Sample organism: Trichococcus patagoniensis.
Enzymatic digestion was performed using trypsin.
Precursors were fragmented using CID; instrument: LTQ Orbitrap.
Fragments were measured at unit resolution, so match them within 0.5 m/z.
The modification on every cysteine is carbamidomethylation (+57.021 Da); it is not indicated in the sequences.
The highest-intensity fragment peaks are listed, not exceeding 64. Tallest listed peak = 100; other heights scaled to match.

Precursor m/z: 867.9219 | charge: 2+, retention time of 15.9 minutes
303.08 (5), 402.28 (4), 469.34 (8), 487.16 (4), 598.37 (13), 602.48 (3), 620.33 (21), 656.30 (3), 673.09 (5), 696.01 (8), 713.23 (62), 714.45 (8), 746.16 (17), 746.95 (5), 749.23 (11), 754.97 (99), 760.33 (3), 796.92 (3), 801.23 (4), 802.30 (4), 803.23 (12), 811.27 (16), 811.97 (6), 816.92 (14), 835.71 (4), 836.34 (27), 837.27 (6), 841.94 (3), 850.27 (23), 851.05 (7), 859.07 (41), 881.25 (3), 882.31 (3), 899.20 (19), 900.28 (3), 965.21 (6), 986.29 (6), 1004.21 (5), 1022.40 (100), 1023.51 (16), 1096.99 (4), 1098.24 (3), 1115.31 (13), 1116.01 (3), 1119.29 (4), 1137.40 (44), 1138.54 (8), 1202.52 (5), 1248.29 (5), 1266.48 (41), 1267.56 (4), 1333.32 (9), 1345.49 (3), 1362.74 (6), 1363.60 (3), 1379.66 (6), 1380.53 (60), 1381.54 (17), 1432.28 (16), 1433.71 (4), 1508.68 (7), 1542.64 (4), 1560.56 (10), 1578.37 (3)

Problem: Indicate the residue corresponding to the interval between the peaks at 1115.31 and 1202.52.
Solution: For a gap of 87.21, the match is serine (S), with residue mass 87.03.

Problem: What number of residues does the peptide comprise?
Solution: Peptide length = 15 residues.

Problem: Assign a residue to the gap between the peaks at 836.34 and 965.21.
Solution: Gap: 128.87 | Match: glutamate (E) | Residue mass: 129.04

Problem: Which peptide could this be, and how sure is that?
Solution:
1. LLKNEDGESESMVQR (99%)

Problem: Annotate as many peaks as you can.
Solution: y_2 +QR at 303.08, y_3 +V at 402.28, y_5 +SM at 620.33, y_6 +E at 749.23, y_7 +S at 836.34, y_8 +E at 965.21, y_9 +G at 1022.40, y_10 +D at 1137.40, y_11 +E at 1266.48, y_12 +N at 1380.53, y_13 +K at 1508.68, y_13++ at 754.97, y_14++ +L at 811.27, b_4 at 469.34, b_5 +E at 598.37, b_6 +D at 713.23, b_8 +GE at 899.20, b_9 +S at 986.29, b_10 +E at 1115.31, b_11 +S at 1202.52, b_12 +M at 1333.32, b_14 +VQ at 1560.56, y_10-H2O at 1119.29, y_11-H2O at 1248.29, b_8-H2O at 881.25, b_8-NH3 at 882.31, b_14-H2O at 1542.64, p-H2O++ at 859.07, y_7 iso1 at 837.27, b_8 iso1 at 900.28, y_9 iso1 at 1023.51, y_10 iso1 at 1138.54, y_11 iso1 at 1267.56, y_12 iso1 at 1381.54